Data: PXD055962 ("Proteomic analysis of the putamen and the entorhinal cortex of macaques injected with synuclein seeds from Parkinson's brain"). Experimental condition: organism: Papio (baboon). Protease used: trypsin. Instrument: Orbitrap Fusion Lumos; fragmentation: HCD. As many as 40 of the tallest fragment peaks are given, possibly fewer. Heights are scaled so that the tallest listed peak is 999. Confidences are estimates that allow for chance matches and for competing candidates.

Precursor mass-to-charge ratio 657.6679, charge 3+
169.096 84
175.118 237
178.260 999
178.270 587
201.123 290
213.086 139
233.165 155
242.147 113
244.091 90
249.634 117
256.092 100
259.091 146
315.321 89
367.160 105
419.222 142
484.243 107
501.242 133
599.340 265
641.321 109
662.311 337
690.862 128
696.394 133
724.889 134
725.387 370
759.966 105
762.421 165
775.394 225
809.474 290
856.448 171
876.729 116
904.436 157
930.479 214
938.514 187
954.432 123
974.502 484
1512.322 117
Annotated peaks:
y4 419.222
y6 662.311
y7 775.394
y8 904.436
b5 599.340
b6 696.394
b7 809.474
b8 938.514
a2 201.123
Putative peptide: DLKLEPLEEEINEGNTK
Confidence: near certain
Molecular formula: C84H139N21O33
Theoretical neutral mass: 1969.9844 Da
Intensity explained: 27%
Bond coverage: 8 of 16
Source protein: N-terminal EF-hand calcium-binding protein 1 (NECAB1, A0A096N1L9)
Location: 232-248
Neutral mass: 1969.982 Da
Stretches of unproven order: D1-E5, N12-E13, G14-K17